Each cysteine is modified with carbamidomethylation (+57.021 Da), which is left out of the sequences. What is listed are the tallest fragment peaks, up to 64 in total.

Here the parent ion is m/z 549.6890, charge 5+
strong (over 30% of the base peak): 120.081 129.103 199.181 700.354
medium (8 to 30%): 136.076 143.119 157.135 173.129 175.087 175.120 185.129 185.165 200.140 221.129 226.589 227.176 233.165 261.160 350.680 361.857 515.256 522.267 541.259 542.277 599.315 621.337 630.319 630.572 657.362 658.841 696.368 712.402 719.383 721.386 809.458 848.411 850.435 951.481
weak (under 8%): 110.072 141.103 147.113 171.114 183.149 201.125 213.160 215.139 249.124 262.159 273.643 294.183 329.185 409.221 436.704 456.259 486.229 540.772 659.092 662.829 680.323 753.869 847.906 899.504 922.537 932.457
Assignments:
y1+ +R	175.120
y3+ +FS	409.221
y4++ +H	273.643
y6+ +PG	700.354
y6++	350.680
y11++	680.323
y12++ +F	753.869
y14++ +TS	847.906
b2+ +IL	227.176
b6+	712.402
b7+ +P	809.458
b8+ +I	922.537
y9-H2O++	542.277
a2+	199.181
internal VDRD	486.229
H immonium	110.072
F immonium	120.081
y14++ iso1	848.411
Top hit: ILVDRDPIKTSFEEW[Oxidation]AKPGHFSR
ID confidence: 70%
Observed mass: 2743.409 Da

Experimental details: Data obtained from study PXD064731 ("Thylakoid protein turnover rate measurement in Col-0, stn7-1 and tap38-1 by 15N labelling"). Material from Arabidopsis thaliana was analysed. The sample: strain: Col-0; genotype: wild type; treatment: 15N metabolic labelling. Digestion of the proteins employed trypsin. Spectra were acquired by HCD fragmentation; the instrument was Orbitrap Exploris 240.